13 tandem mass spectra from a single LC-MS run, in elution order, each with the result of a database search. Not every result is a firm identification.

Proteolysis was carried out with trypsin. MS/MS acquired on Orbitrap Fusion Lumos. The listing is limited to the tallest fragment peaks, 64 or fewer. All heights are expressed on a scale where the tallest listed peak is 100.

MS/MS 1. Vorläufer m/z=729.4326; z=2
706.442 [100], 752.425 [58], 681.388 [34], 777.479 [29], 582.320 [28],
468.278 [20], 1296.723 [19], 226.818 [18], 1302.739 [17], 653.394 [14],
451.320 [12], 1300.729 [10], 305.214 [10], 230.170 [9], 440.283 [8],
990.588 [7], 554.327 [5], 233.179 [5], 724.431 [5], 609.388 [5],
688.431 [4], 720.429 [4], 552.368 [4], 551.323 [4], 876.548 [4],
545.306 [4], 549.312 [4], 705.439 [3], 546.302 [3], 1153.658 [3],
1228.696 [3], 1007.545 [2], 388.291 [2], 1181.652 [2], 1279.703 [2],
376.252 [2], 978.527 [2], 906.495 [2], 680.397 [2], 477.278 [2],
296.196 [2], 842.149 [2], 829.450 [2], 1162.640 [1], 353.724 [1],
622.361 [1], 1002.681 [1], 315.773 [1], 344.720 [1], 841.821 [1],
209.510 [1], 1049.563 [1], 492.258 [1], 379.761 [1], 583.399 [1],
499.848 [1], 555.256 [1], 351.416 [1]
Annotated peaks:
451.320 y1 +K(+304.21)
552.368 y2 +T
609.388 y3 +G
706.442 y4 +P
353.724 y4²⁺
777.479 y5 +A
876.548 y6 +V
990.588 y7 +N
468.278 b1 +(+304.21)-Y
582.320 b2 +N
681.388 b3 +V
752.425 b4 +A
906.495 b6 +PG
1007.545 b7 +T
688.431 y4-H2O
344.720 y4-H2O²⁺
440.283 a1
554.327 a2
653.394 a3
724.431 a4
720.429 prec-H2O²⁺
305.214 cleaved tag
Peptide call: (+304.21)-YNVAPGTK(+304.21) (secure)
Elemental formula: C54[13C]14H110N12[15N]4O18; Theoretical neutral mass: 1456.8535 Da; Precursor error: -2.0 ppm; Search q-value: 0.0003

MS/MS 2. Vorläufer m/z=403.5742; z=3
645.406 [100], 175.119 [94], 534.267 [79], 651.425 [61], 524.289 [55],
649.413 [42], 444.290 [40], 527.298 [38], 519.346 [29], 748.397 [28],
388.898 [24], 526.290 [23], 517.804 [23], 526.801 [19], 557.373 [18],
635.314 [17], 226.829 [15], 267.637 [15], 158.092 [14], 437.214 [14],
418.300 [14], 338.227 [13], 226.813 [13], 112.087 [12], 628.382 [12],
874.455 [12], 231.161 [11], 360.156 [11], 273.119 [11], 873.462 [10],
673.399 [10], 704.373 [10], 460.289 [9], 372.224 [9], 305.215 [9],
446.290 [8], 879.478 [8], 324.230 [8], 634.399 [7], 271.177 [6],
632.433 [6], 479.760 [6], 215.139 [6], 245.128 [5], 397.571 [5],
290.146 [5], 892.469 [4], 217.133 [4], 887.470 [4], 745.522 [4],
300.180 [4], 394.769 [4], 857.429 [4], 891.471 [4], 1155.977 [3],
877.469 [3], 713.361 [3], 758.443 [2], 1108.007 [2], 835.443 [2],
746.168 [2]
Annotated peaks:
175.119 y1 +R
290.146 y2 +D
437.214 y3 +F
534.267 y4 +P
267.637 y4²⁺
635.314 y5 +T
748.397 y6 +L
231.161 b1²⁺ +(+304.21)-R
338.227 b3²⁺ +LT
460.289 b5²⁺ +PF
517.804 b6²⁺ +D
158.092 y1-NH3
273.119 y2-NH3
557.373 b2-NH3
397.571 prec-H2O³⁺
360.156 int(PFD)
112.087 Imm-R-NH3
305.215 cleaved tag
Peptide call: (+304.21)-RLTPFDR (secure)
Elemental formula: C48[13C]7H90N14[15N]2O14; Theoretical neutral mass: 1207.6998 Da; Precursor error: +0.8 ppm; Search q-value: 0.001

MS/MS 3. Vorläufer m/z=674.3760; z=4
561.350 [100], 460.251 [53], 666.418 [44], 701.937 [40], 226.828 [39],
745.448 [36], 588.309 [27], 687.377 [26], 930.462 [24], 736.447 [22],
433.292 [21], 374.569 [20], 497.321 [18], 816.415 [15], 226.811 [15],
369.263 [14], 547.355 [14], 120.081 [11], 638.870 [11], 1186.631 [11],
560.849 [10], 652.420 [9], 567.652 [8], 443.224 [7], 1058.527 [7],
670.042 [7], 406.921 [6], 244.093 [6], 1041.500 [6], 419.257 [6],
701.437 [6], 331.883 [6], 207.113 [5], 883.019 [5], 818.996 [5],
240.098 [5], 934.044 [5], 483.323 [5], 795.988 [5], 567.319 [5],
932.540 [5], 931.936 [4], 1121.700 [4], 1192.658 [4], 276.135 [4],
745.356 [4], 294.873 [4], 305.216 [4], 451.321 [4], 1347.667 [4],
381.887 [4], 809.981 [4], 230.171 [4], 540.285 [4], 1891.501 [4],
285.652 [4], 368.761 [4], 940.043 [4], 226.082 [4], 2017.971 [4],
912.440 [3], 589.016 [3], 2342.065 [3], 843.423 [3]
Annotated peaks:
460.251 y4
588.309 y5 +Q
687.377 y6 +V
816.415 y7 +E
930.462 y8 +N
1058.527 y9 +Q
369.263 b1²⁺ +(+304.21)-K(+304.21)
433.292 b2²⁺ +Q
497.321 b3²⁺ +Q
1121.700 b4 +Q
561.350 b4²⁺
666.418 b6²⁺ +PL
701.937 b7²⁺ +A
745.448 b8²⁺ +S
818.996 b9²⁺ +F
883.019 b10²⁺ +Q
940.043 b11²⁺ +N
443.224 y4-NH3
285.652 y5-H2O²⁺
912.440 y8-H2O
1041.500 y9-NH3
736.447 b8-H2O²⁺
809.981 b9-H2O²⁺
226.082 int(NE-H2O)
244.093 int(NE)
276.135 int(FQ)
120.081 Imm-F
305.216 cleaved tag
Peptide call: (+304.21)-K(+304.21)QQQPLASFQNEVQPSTR (secure)
Elemental formula: C105[13C]14H194N30[15N]4O36; Theoretical neutral mass: 2693.4746 Da; Precursor error: +0.1 ppm; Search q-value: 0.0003

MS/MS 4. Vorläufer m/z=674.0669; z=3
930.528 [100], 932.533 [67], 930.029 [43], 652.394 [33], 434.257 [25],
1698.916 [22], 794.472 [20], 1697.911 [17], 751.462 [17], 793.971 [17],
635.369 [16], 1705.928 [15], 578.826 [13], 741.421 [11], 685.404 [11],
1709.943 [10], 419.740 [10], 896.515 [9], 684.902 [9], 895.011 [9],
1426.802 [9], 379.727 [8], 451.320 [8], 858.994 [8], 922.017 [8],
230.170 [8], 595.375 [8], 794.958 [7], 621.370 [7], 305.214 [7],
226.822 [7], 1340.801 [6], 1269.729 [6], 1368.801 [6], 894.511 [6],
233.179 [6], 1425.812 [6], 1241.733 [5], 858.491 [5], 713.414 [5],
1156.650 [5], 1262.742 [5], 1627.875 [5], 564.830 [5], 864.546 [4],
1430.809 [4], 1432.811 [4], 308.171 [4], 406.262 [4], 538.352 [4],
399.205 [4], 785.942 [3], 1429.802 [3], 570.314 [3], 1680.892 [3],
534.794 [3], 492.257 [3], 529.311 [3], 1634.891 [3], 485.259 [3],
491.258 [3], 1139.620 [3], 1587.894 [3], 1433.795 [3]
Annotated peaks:
451.320 y1 +K(+304.21)
538.352 y2 +S
595.375 y3 +G
652.394 y4 +G
751.462 y5 +V
864.546 y6 +I
1262.742 y10
793.971 y13²⁺ +PAR
434.257 b1 +(+304.21)-E
379.727 b4²⁺ +PAR
1156.650 b8
578.826 b8²⁺
1269.729 b9 +I
635.369 b9²⁺
1368.801 b10 +V
684.902 b10²⁺
1425.812 b11 +G
713.414 b11²⁺
741.421 b4-NH3
419.740 b5-NH3²⁺
485.259 b6-NH3²⁺
534.794 b7-NH3²⁺
1139.620 b8-NH3
570.314 b8-NH3²⁺
406.262 a1
1241.733 a9
1340.801 a10
399.205 int(PMVA)
305.214 cleaved tag
685.404 b10²⁺ iso1
794.472 y13²⁺ iso1
Peptide call: (+304.21)-EPARPMVAIVGGSK(+304.21) (secure)
Elemental formula: C77[13C]14H156N20[15N]4O24S; Theoretical neutral mass: 2019.1796 Da; Precursor error: -0.4 ppm; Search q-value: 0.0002

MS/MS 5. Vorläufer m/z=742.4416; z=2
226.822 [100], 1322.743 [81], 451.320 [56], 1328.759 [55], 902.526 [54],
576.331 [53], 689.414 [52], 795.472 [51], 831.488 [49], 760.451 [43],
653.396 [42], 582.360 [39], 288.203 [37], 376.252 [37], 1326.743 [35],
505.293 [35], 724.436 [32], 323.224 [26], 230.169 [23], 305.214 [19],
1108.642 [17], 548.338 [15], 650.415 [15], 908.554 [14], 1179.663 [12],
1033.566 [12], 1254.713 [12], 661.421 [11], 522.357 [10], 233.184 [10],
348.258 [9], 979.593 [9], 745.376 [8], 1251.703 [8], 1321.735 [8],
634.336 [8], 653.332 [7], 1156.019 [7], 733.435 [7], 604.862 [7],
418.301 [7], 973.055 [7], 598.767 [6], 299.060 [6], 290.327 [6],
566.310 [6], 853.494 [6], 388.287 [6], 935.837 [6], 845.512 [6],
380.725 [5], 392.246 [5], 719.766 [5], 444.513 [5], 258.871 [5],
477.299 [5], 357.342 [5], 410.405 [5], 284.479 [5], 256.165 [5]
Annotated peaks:
451.320 y1 +K(+304.21)
582.360 y2 +M
653.396 y3 +A
724.436 y4 +A
795.472 y5 +A
908.554 y6 +I
979.593 y7 +A
1108.642 y8 +E
376.252 b1 +(+304.21)-A
505.293 b2 +E
576.331 b3 +A
689.414 b4 +I
760.451 b5 +A
831.488 b6 +A
902.526 b7 +A
1033.566 b8 +M
348.258 a1
477.299 a2
548.338 a3
661.421 a4
733.435 prec-H2O²⁺
256.165 int(AIA)
305.214 cleaved tag
Peptide call: (+304.21)-AEAIAAAMK(+304.21) (secure)
Elemental formula: C53[13C]14H116N12[15N]4O18S; Theoretical neutral mass: 1482.8725 Da; Precursor error: -2.6 ppm; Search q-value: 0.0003

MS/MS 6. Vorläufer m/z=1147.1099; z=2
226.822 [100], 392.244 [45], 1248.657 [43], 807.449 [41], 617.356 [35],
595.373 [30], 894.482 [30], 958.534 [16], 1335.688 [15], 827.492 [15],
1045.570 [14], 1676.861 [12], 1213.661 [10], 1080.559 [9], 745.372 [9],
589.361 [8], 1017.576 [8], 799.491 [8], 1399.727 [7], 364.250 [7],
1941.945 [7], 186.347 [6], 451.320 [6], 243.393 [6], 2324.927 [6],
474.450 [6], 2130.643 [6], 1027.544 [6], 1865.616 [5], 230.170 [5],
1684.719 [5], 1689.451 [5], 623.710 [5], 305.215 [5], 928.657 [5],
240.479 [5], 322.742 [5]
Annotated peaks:
451.320 y1 +K(+304.21)
595.373 y3 +GS
807.449 y5 +PD
894.482 y6 +S
1080.559 y7 +W
1248.657 y9 +PA
1335.688 y10 +S
1676.861 y13 +PLM
392.244 b1 +(+304.21)-S
617.356 b3 +PQ
827.492 b5 +PL
958.534 b6 +M
1045.570 b7 +S
1213.661 b9 +PA
1399.727 b10 +W
1027.544 b7-H2O
364.250 a1
589.361 a3
1017.576 a7
305.215 cleaved tag
Peptide call: (+304.21)-SPQPLMSPAWSPDGSK(+304.21) (secure)
Elemental formula: C90[13C]14H163N21[15N]4O30S; Theoretical neutral mass: 2292.2069 Da; Precursor error: -0.7 ppm; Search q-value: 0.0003

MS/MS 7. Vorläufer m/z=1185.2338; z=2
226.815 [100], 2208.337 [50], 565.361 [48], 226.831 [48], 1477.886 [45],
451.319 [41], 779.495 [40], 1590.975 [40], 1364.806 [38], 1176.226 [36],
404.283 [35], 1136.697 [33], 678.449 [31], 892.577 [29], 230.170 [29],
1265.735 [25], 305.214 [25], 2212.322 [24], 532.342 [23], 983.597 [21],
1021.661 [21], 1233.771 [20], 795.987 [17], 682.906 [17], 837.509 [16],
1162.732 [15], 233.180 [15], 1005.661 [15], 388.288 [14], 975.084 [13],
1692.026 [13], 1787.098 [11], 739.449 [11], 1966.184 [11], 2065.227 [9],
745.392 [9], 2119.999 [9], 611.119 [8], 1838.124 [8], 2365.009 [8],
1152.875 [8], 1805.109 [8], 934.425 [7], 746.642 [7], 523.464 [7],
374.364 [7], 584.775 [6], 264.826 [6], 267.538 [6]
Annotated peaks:
451.319 y1 +K(+304.21)
565.361 y2 +N
678.449 y3 +L
779.495 y4 +T
892.577 y5 +L
1005.661 y6 +I
1233.771 y8 +EV
1838.124 y11 +GK(+304.21)D
1966.184 y12 +Q
983.597 y12²⁺
404.283 b1 +(+304.21)-V
532.342 b2 +Q
1021.661 b4 +GK(+304.21)
1136.697 b5 +D
1265.735 b6 +E
1364.806 b7 +V
682.906 b7²⁺
1477.886 b8 +I
739.449 b8²⁺
1590.975 b9 +L
795.987 b9²⁺
1692.026 b10 +T
1805.109 b11 +L
975.084 y12-NH3²⁺
837.509 b10-H2O²⁺
1787.098 b11-H2O
1176.226 prec-H2O²⁺
305.214 cleaved tag
Peptide call: (+304.21)-VQGK(+304.21)DEVILTLNK(+304.21) (secure)
Elemental formula: C88[13C]21H188N20[15N]6O30; Theoretical neutral mass: 2368.4511 Da; Precursor error: +0.8 ppm; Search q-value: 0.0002

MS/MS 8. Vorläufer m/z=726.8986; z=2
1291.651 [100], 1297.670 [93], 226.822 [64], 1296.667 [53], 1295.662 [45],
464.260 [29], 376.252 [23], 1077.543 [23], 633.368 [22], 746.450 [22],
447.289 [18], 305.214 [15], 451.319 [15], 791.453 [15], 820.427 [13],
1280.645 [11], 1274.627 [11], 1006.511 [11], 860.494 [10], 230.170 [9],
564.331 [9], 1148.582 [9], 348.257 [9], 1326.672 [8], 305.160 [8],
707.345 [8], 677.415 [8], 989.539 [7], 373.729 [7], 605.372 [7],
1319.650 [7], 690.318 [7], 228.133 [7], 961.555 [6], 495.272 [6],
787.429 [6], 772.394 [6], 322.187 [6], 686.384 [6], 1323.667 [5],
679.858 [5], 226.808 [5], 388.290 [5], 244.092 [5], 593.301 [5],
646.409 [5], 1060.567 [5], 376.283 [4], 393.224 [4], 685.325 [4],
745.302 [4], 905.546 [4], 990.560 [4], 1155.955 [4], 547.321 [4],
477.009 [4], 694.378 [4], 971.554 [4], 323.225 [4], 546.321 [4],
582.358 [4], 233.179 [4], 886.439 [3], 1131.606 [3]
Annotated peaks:
322.187 y2 +FR
393.224 y3 +A
464.260 y4 +A
593.301 y5 +E
707.345 y6 +N
820.427 y7 +I
1006.511 y8 +W
1077.543 y9 +A
376.252 b1 +(+304.21)-A
447.289 b2 +A
633.368 b3 +W
746.450 b4 +I
860.494 b5 +N
989.539 b6 +E
1060.567 b7 +A
1131.606 b8 +A
305.160 y2-NH3
690.318 y6-NH3
348.257 a1
605.372 a3
305.214 cleaved tag
Peptide call: (+304.21)-AAWINEAAFR (secure)
Elemental formula: C61[13C]7H102N16[15N]2O17; Theoretical neutral mass: 1451.7846 Da; Precursor error: -1.3 ppm; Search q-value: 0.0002

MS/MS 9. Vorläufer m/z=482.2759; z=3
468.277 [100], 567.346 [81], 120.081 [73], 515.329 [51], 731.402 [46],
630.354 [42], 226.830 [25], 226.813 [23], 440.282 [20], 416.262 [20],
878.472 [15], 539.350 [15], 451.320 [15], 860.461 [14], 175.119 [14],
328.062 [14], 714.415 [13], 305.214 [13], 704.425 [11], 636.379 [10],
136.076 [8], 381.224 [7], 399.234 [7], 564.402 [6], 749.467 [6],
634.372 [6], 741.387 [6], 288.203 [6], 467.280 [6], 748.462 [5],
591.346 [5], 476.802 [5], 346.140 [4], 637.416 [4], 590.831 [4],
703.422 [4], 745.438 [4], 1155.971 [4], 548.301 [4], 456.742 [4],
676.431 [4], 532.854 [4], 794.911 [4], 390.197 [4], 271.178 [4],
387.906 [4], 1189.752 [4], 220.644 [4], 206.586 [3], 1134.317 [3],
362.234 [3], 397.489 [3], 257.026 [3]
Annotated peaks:
175.119 y1 +R
288.203 y2 +L
416.262 y3 +Q
515.329 y4 +V
630.354 y5 +D
731.402 y6 +T
878.472 y7 +F
468.277 b1 +(+304.21)-Y
567.346 b2 +V
714.415 b3 +F
271.178 y2-NH3
399.234 y3-NH3
860.461 y7-H2O
440.282 a1
539.350 a2
120.081 Imm-F
136.076 Imm-Y
305.214 cleaved tag
Peptide call: (+304.21)-YVFTDVQLR (secure)
Elemental formula: C61[13C]7H106N14[15N]2O18; Theoretical neutral mass: 1443.8047 Da; Precursor error: +0.8 ppm; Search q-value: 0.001

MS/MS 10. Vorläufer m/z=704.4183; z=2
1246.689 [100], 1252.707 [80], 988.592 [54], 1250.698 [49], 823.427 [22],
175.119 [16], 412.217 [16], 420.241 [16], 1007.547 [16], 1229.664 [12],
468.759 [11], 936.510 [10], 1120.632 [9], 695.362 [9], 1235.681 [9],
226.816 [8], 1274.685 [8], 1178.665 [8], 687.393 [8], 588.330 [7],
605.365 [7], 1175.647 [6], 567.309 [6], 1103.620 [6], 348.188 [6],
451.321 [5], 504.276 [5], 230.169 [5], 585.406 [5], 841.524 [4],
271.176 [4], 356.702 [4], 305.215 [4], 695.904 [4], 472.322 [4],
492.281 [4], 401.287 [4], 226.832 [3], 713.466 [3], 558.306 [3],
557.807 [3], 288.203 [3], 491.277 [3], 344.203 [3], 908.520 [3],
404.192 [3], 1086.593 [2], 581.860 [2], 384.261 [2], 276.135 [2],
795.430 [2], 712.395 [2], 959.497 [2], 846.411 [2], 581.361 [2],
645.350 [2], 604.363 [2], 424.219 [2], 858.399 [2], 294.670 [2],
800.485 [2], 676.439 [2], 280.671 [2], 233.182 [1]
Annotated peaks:
175.119 y1 +R
288.203 y2 +I
401.287 y3 +L
472.322 y4 +A
585.406 y5 +L
713.466 y6 +Q
841.524 y7 +Q
988.592 y8 +F
420.241 b1 +(+304.21)-D
567.309 b2 +F
695.362 b3 +Q
823.427 b4 +Q
936.510 b5 +L
1007.547 b6 +A
1120.632 b7 +L
271.176 y2-NH3
384.261 y3-NH3
795.430 a4
908.520 a5
695.904 prec-NH3²⁺
404.192 int(FQQ)
305.215 cleaved tag
Peptide call: (+304.21)-DFQQLALIR (secure)
Elemental formula: C58[13C]7H107N15[15N]2O17; Theoretical neutral mass: 1406.8206 Da; Precursor error: +1.0 ppm; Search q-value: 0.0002

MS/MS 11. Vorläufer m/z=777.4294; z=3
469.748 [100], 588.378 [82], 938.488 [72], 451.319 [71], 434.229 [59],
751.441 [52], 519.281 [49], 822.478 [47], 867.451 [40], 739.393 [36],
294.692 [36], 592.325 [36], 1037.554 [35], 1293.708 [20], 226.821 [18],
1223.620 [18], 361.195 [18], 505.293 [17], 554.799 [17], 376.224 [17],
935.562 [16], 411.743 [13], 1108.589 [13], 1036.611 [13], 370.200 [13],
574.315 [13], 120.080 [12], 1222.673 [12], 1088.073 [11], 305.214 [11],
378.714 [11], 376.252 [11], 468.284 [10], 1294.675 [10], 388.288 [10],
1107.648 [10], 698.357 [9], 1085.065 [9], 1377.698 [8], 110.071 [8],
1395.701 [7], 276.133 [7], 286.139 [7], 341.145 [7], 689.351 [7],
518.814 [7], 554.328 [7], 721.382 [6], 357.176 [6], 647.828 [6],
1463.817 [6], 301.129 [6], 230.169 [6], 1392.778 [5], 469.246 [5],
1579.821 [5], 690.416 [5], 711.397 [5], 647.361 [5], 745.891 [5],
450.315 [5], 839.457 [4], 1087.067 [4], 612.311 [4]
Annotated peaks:
451.319 y1 +K(+304.21)
588.378 y2 +H
294.692 y2²⁺
751.441 y3 +Y
376.224 y3²⁺
822.478 y4 +A
411.743 y4²⁺
935.562 y5 +L
468.284 y5²⁺
1036.611 y6 +T
1107.648 y7 +A
554.328 y7²⁺
1222.673 y8 +D
1293.708 y9 +A
647.361 y9²⁺
1392.778 y10 +V
1463.817 y11 +A
376.252 b1 +(+304.21)-A
505.293 b2 +E
592.325 b3 +S
739.393 b4 +F
867.451 b5 +Q
938.488 b6 +A
1037.554 b7 +V
1108.589 b8 +A
1223.620 b9 +D
1395.701 b11 +AT
1579.821 b13 +LA
574.315 b3-H2O
721.382 b4-H2O
1377.698 b11-H2O
711.397 a4
839.457 a5
276.133 int(FQ)
286.139 int(VAD)
301.129 int(YH)
357.176 int(AVAD)
110.071 Imm-H
120.080 Imm-F
305.214 cleaved tag
Peptide call: (+304.21)-AESFQAVADATLAYHK(+304.21) (secure)
Elemental formula: C93[13C]14H166N22[15N]4O31; Theoretical neutral mass: 2329.2563 Da; Precursor error: +4.3 ppm; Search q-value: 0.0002

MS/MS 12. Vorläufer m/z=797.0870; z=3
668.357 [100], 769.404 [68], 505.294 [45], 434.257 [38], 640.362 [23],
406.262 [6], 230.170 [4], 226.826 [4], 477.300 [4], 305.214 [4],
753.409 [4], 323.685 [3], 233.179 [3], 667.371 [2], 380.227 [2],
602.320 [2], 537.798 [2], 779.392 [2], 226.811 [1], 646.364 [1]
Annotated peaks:
646.364 b3 +(+304.21)-GFH
323.685 b3²⁺
380.227 b4²⁺ +L
537.798 b7²⁺ +VTD
602.320 b8²⁺ +E
305.214 cleaved tag
Peptide call: (+304.21)-GFHLVTDEILNQLADM(+15.99)PR (uncertain)

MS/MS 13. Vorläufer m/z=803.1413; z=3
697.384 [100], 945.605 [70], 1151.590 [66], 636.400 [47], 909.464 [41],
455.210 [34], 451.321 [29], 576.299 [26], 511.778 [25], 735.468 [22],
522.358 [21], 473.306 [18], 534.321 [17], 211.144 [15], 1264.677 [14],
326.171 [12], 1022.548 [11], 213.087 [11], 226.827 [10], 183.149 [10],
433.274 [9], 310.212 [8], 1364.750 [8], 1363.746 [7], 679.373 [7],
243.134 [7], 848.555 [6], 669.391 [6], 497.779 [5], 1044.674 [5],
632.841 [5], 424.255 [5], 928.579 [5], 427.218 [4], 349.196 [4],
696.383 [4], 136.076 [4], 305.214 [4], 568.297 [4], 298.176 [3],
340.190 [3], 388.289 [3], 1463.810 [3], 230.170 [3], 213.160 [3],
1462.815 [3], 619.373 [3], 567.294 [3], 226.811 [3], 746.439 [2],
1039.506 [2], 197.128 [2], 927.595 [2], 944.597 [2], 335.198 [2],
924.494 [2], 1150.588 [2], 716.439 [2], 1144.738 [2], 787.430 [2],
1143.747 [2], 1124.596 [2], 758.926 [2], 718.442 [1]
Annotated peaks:
451.321 y1 +K(+304.21)
522.358 y2 +A
636.400 y3 +N
735.468 y4 +V
848.555 y5 +L
945.605 y6 +P
473.306 y6²⁺
1044.674 y7 +V
1143.747 y8 +V
433.274 b1 +(+304.21)-Q
534.321 b2 +T
697.384 b3 +Y
909.464 b5 +PD
1022.548 b6 +L
1151.590 b7 +E
1264.677 b8 +I
1363.746 b9 +V
1462.815 b10 +V
619.373 y3-NH3
718.442 y4-NH3
928.579 y6-NH3
679.373 b3-H2O
669.391 a3
183.149 int(PL-CO)
197.128 int(VP)
211.144 int(PL)
213.087 int(PD)
213.160 int(IV)
243.134 int(LE)
310.212 int(VPL)
326.171 int(PDL)
424.255 int(PLVN)
568.297 int(PDLEI)
136.076 Imm-Y
305.214 cleaved tag
1364.750 b9 iso1
1463.810 b10 iso1
Peptide call: (+304.21)-QTYPDLEIVVPLVNAK(+304.21) (secure)
Elemental formula: C99[13C]14H185N21[15N]4O31; Theoretical neutral mass: 2406.4019 Da; Precursor error: +0.1 ppm; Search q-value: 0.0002